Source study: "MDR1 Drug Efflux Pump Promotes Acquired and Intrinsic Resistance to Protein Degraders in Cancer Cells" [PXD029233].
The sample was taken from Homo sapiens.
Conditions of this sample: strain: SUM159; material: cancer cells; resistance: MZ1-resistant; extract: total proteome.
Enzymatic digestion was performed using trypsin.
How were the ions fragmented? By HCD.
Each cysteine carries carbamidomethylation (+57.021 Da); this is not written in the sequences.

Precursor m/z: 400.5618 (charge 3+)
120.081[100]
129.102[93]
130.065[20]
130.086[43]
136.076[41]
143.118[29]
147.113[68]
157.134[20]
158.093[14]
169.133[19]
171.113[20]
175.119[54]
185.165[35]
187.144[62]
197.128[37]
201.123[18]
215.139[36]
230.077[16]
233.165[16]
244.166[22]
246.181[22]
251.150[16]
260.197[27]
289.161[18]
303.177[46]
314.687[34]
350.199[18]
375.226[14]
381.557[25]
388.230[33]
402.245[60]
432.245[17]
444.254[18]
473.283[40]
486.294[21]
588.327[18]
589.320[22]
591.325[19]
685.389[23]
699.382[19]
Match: SSRLPWAVAGR
Est. probability: 0.99
Explained intensity: 18%
Bonds covered: 5 of 10
From protein: Saccharopine dehydrogenase-like oxidoreductase (SCCPDH, Q8NBX0)
Position in protein: 37-47
Neutral mass: 1198.664 Da
Assignments:
120.081[100] "none"
129.102[93] "none"
130.065[20] "none"
130.086[43] "none"
136.076[41] "none"
143.118[29] "none"
147.113[68] "none"
157.134[20] "none"
158.093[14] "y1-NH3"
169.133[19] "none"
171.113[20] "none"
175.119[54] "y1"
185.165[35] "none"
187.144[62] "none"
197.128[37] "none"
201.123[18] "none"
215.139[36] "none"
230.077[16] "none"
233.165[16] "none"
244.166[22] "none"
246.181[22] "none"
251.150[16] "none"
260.197[27] "none"
289.161[18] "none"
303.177[46] "y3"
314.687[34] "none"
350.199[18] "none"
375.226[14] "none"
381.557[25] "none"
388.230[33] "none"
402.245[60] "y4"
432.245[17] "none"
444.254[18] "b4"
473.283[40] "y5"
486.294[21] "none"
588.327[18] "none"
589.320[22] "none"
591.325[19] "none"
685.389[23] "none"
699.382[19] "none"